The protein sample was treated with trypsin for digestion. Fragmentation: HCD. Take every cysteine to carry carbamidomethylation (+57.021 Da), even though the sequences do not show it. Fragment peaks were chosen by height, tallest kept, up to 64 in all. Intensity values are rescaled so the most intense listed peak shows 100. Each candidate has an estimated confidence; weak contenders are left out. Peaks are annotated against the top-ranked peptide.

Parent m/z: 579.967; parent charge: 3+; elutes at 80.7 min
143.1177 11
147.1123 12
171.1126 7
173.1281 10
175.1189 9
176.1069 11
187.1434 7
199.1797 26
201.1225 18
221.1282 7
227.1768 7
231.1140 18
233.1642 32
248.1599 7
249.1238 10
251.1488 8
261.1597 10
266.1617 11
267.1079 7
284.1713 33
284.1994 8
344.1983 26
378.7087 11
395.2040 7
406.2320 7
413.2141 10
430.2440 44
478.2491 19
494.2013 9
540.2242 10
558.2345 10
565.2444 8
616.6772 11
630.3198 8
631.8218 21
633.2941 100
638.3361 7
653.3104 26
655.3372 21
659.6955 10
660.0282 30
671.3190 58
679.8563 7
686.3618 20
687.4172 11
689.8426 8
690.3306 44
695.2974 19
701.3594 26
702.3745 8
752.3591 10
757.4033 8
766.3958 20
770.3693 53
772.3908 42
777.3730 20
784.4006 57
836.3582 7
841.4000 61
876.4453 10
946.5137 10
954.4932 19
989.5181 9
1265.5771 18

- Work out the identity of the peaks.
  y1 147.1123, y2 284.1713, y3 413.2141, y5 655.3372, y6 770.3693, y7 841.4000, y8 954.4932, b5 558.2345, b6 671.3190, b7 784.4006, y2-H2O 266.1617, y3-H2O 395.2040, y6-H2O 752.3591, b5-H2O 540.2242, b6-H2O 653.3104, b7-H2O 766.3958

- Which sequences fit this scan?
  MTTHSLLIADELEHK
Certainty: 99%
Competing matches: none in contention
Probable second peptide in the scan: FTIIPDSGHAAAEPGTR, 3+, precursor 580.63. Ions: y1 175.1189, b2 249.1238, y4 430.2440, y6 630.3198, y7 701.3594, y8 772.3908, y13 1265.5771